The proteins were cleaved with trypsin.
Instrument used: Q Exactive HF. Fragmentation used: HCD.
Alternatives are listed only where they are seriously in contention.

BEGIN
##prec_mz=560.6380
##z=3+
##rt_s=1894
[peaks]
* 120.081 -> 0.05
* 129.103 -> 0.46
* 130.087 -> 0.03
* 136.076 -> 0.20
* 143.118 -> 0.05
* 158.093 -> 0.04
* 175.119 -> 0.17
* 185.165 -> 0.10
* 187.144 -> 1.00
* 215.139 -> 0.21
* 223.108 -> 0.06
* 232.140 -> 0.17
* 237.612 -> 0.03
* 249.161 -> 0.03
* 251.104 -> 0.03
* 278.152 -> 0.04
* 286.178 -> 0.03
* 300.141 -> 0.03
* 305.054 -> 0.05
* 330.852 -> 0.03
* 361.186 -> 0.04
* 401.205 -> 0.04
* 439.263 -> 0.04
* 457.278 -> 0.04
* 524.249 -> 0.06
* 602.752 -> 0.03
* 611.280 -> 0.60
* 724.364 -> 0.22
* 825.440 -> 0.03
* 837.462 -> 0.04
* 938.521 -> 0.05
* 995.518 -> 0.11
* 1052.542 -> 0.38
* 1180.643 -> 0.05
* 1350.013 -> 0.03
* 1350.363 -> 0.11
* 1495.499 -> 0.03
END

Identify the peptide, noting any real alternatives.
TLADVKGGTLISYEGR
ID confidence: 99%

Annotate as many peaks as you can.
y1 175.119 | y2 232.140 | y3 361.186 | y4 524.249 | y5 611.280 | y6 724.364 | y7 837.462 | y9 995.518 | y10 1052.542 | y11 1180.643 | b2 215.139 | b3 286.178 | b4 401.205 | y1-NH3 158.093 | b9-H2O 825.440 | b10-H2O 938.521 | a2 187.144 | int(SY-CO) 223.108 | int(SY) 251.104 | imm Y 136.076

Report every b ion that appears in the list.
b2, b3 and b4.

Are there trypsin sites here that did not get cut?
1, C-terminal to K6.

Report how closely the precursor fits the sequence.
The error is +1.9 ppm, given a calculated m/z of 560.6369.

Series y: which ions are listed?
y1, y2, y3, y4, y5, y6, y7, y9, y10 and y11.